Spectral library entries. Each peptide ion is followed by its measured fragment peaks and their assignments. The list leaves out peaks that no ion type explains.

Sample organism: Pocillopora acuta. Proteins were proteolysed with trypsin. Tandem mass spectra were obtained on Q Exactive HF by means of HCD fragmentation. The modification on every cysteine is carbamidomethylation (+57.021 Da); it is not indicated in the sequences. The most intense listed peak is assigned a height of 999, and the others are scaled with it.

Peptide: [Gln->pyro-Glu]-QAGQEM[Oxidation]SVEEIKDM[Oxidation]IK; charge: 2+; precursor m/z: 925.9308
129.102 <600> = y1-H2O
130.087 <168> = y1-NH3
147.113 <315> = y1
155.081 <76> = a2
212.102 <98> = a3
257.124 <361> = int AGQ
260.196 <116> = y2
315.129 <136> = int GQE
340.161 <134> = a4
343.233 <76> = y3-CH4SO
368.156 <528> = b4
407.232 <171> = y3
458.264 <128> = y4-CH4SO
480.170 <91> = b5-NH3
497.199 <829> = b5
504.246 <80> = y4-H2O
522.259 <264> = y4
586.359 <141> = y5-CH4SO
644.228 <296> = b6
645.836 <114> = y11-CH4SO^2+
650.355 <376> = y5
677.836 <126> = y11^2+
742.345 <77> = y12^2+
763.437 <260> = y6
812.314 <152> = b8-H2O
892.485 <195> = y7
893.930 <999> = precursor-CH4SO^2+
916.932 <140> = precursor-H2O^2+
917.432 <259> = precursor-H2O^2+ isotope
957.526 <288> = y8-CH4SO
1003.520 <118> = y8-H2O
1021.527 <495> = y8
1056.598 <142> = y9-CH4SO
1120.595 <208> = y9
1143.632 <327> = y10-CH4SO
1207.622 <438> = y10
1290.669 <196> = y11-CH4SO
1354.667 <128> = y11
Posterior probability: 99%

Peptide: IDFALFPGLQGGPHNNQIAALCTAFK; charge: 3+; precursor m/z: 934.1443
201.123 <125> = a2
229.118 <156> = b2
294.180 <128> = y2
299.173 <69> = int GLQ
332.198 <124> = int FAL
334.139 <334> = int DFA
376.189 <236> = b3
419.231 <69> = a4
447.224 <390> = b4
466.267 <67> = y4
532.317 <73> = a5
560.313 <124> = b5
626.298 <144> = y5
735.377 <86> = y13-H2O^2+
739.380 <102> = y6
744.374 <85> = y13^2+
810.423 <109> = y7
881.455 <185> = y8
928.481 <66> = precursor-NH3^3+
994.528 <74> = y9
999.006 <74> = y19^2+
999.509 <119> = y19^2+ isotope
1038.533 <99> = y20-H2O^2+
1039.018 <142> = y20-NH3^2+
1047.531 <999> = y20^2+
1112.562 <106> = y21-NH3^2+
1121.072 <259> = y21^2+
1121.565 <399> = y21^2+ isotope
1177.604 <143> = y22^2+
1236.620 <105> = y11
1350.671 <103> = y12
1698.808 <81> = y16
Posterior probability: 99%

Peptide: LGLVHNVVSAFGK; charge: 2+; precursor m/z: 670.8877
110.072 <647> = immonium H
120.081 <825> = immonium F
129.102 <999> = y1-H2O
130.087 <201> = y1-NH3
143.118 <103> = a2
147.113 <450> = y1
159.077 <66> = int SA
171.112 <171> = b2
185.165 <205> = int LV-CO
186.124 <160> = y2-H2O
187.108 <104> = y2-NH3
204.134 <663> = y2
213.159 <81> = int LV
237.134 <121> = int VH
252.109 <72> = int HN
284.196 <561> = b3
351.207 <355> = y3
422.240 <183> = y4
450.247 <111> = int VHNV
464.260 <67> = int LVHN
479.758 <658> = y9^2+
492.329 <112> = a5
509.271 <339> = y5
520.329 <181> = b5
529.289 <144> = y10^2+
585.838 <64> = y11^2+
608.338 <299> = y6
614.346 <237> = y12^2+
634.370 <187> = b6
662.374 <96> = precursor-NH3^2+
707.411 <202> = y7
733.433 <267> = b7
821.452 <514> = y8
832.507 <151> = b8
919.534 <64> = b9
958.509 <657> = y9
972.560 <127> = b10-H2O
990.563 <123> = b10
1057.568 <123> = y10
1137.623 <66> = b11
Posterior probability: 99%

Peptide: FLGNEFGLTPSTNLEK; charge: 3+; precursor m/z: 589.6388
129.102 <244> = y1-H2O
130.086 <77> = y1-NH3
147.113 <150> = y1
233.165 <348> = a2
258.145 <47> = y2-H2O
261.160 <104> = b2
272.162 <52> = int GLT
285.155 <43> = int LGN
286.140 <44> = int TPS
301.114 <106> = int GNE
318.182 <48> = b3
389.239 <47> = y3
394.711 <470> = y7^2+
400.180 <92> = int PSTN
445.236 <64> = y8^2+
447.226 <51> = int EFGL
485.272 <95> = y4-H2O
503.284 <57> = y4
513.266 <84> = int PSTNL
561.266 <116> = b5
604.331 <132> = y5
642.307 <105> = int PSTNLE
691.363 <315> = y6
748.330 <149> = b7-NH3
765.359 <80> = b7
788.414 <999> = y7
861.415 <57> = b8-NH3
878.437 <54> = b8
889.466 <144> = y8
1041.552 <68> = y10-H2O
1059.565 <53> = y10
Posterior probability: 99%

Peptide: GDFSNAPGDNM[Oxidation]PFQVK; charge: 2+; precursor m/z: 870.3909
120.081 <695> = immonium F
129.102 <815> = y1-H2O
130.087 <162> = y1-NH3
147.113 <265> = y1
226.119 <82> = int APG
246.182 <111> = y2
273.119 <99> = int SNA
320.124 <100> = b3
349.152 <79> = int FSN
373.187 <133> = int PFQ
374.241 <90> = y3
420.187 <91> = int FSNA
531.185 <102> = int PGDNM[Oxidation]
574.228 <96> = b6-H2O
574.772 <321> = y10^2+
575.207 <126> = b6-NH3
592.235 <232> = b6
610.292 <92> = y11^2+
618.363 <451> = y5
879.428 <113> = y7
1051.475 <124> = y9
1084.543 <979> = y10-CH4SO
1130.525 <98> = y10-H2O
1131.515 <124> = y10-NH3
1148.539 <999> = y10
1219.566 <103> = y11
Posterior probability: 99%